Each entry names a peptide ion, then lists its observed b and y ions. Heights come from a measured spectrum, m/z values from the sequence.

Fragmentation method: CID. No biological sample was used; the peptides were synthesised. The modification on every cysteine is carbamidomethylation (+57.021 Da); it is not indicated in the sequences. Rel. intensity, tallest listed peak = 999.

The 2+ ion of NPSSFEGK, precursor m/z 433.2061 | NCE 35
147.11 20 y1
204.13 360 y2
212.10 160 b2
240.63 20 y4^2
299.14 30 b3
327.66 30 y6^2
333.18 90 y3
376.18 999 y7^2
386.17 100 b4
480.25 140 y4
533.24 10 b5
567.28 210 y5
654.31 360 y6
662.28 140 b6
751.36 40 y7

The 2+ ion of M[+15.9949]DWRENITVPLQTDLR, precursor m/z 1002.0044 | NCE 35
288.20 43 y2
842.47 54 y7
870.97 999 y14^2
961.42 21 b7
1042.59 11 y9
1161.54 32 b9
1715.81 86 b14

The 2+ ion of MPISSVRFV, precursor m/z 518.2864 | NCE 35
229.10 50 b2
265.15 50 y2
342.18 410 b3
386.21 70 b7^2
404.24 90 y7^2
421.26 100 y3
429.22 70 b4
452.77 999 y8^2
459.75 200 b8^2
607.36 230 y5
615.32 10 b6
694.39 689 y6
771.42 70 b7
807.47 280 y7
904.53 180 y8
918.49 40 b8

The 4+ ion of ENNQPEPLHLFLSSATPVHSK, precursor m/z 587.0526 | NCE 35
284.17 10 y5^2
486.19 10 b4
545.31 70 y15^3
567.32 80 y5
620.67 999 y17^3
668.37 20 y6
701.37 20 y19^3
817.46 60 y15^2
839.42 20 b15^2
930.50 10 y17^2

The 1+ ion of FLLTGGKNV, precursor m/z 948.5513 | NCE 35
360.22 120 y3
374.24 50 b3
417.25 120 y4
474.27 310 y5
475.29 200 b4
532.31 110 b5
575.31 549 y6
589.33 280 b6
688.40 569 y7
717.43 889 b7
801.48 50 y8
831.47 999 b8

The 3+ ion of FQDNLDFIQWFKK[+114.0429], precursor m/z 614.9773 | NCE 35
261.16 130 y1
276.13 140 b2
361.70 130 y4^2
389.25 300 y2
391.16 30 b3
425.73 190 y5^2
482.27 90 y6^2
505.20 40 b4
536.32 589 y3
555.81 140 y7^2
618.29 20 b5
669.86 40 y9^2
722.40 999 y4
726.89 80 y10^2
733.32 220 b6
784.40 539 y11^2
791.89 20 b12^2
848.43 70 y12^2
850.46 480 y5
880.38 569 b7
963.54 20 y6
993.47 140 b8
1121.53 120 b9
1307.61 20 b10
1454.67 10 b11

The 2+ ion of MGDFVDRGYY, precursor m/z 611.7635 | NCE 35
182.08 169 y1
189.07 39 b2
304.10 324 b3
345.14 91 y2
402.17 52 y3
411.18 26 b7^2
439.69 13 b8^2
451.16 143 b4
460.22 26 y7^2
517.73 13 y8^2
521.23 791 b9^2
546.24 39 y9^2
550.23 285 b5
558.27 182 y4
665.26 91 b6
673.29 999 y5
772.36 714 y6
821.36 208 b7
878.38 169 b8
919.43 260 y7
1034.46 182 y8
1041.45 908 b9
1091.48 234 y9

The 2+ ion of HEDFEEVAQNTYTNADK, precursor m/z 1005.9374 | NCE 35
333.18 20 y3
382.14 80 b3
447.22 70 y4
529.20 70 b4
548.27 180 y5
650.78 10 b11^2
658.25 230 b5
711.33 200 y6
741.84 10 y13^2
787.29 370 b6
812.38 180 y7
875.37 50 b15^2
886.36 769 b7
926.42 380 y8
932.88 20 b16^2
937.41 20 y16^2
957.39 420 b8
1054.48 310 y9
1085.45 300 b9
1125.52 999 y10
1199.50 130 b10
1224.59 380 y11
1300.54 140 b11
1353.63 300 y12
1463.61 170 b12
1482.67 160 y13
1564.66 90 b13
1629.74 160 y14
1678.70 60 b14
1744.77 330 y15
1749.74 70 b15
1864.76 130 b16
1873.81 70 y16

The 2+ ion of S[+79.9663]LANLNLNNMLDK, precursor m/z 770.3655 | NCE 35
262.14 170 y2
281.09 40 b2
352.13 200 b3
367.68 40 y6^2
375.22 220 y3
424.22 20 y7^2
466.17 100 b4
481.24 370 y8^2
506.26 220 y4
537.78 30 y9^2
579.25 460 b5
594.81 410 y10^2
620.31 380 y5
630.32 869 y11^2
686.87 80 y12^2
693.30 150 b6
734.35 739 y6
806.38 120 b7
847.43 529 y7
920.42 70 b8
961.48 999 y8
1034.47 80 b9
1074.56 440 y9
1165.51 70 b10
1188.60 749 y10
1259.64 70 y11
1278.59 80 b11
1393.62 80 b12

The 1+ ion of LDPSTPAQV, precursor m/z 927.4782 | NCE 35
414.23 659 y4
514.25 20 b5
515.28 90 y5
682.34 90 b7
699.37 999 y7
810.40 440 b8
814.39 10 y8

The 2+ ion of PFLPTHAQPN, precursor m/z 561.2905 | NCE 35
230.11 599 y2
245.13 360 b2
358.17 270 y3
382.69 20 y7^2
429.21 80 y4
439.23 110 y8^2
446.74 150 b8^2
455.27 20 b4
495.26 230 b9^2
512.76 40 y9^2
693.37 60 b6
764.41 589 b7
877.45 270 y8
892.47 999 b8
989.52 30 b9
1024.52 40 y9

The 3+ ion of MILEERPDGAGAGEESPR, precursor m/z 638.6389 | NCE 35
245.13 50 b2
358.22 20 b3
359.20 20 y3
487.26 20 b4
488.25 40 y4
556.77 60 b10^2
571.76 40 y12^2
585.28 30 b11^2
616.30 20 b5
617.29 40 y5
620.80 100 b12^2
649.31 30 b13^2
674.31 90 y6
714.33 90 y14^2
745.35 10 y7
772.40 30 b6
778.85 230 y15^2
802.37 30 y8
821.87 10 b16^2
835.39 999 y16^2
891.93 80 y17^2
930.43 10 y10

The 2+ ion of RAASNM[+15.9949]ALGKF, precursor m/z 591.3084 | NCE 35
294.18 83 y2
299.18 83 b3
324.15 55 b6^2
351.20 194 y3
359.67 55 b7^2
444.72 28 b9^2
464.29 83 y4
500.26 194 b5
508.77 83 b10^2
535.32 28 y5
647.29 83 b6
718.33 305 b7
831.41 999 b8
888.44 611 b9
1016.53 55 b10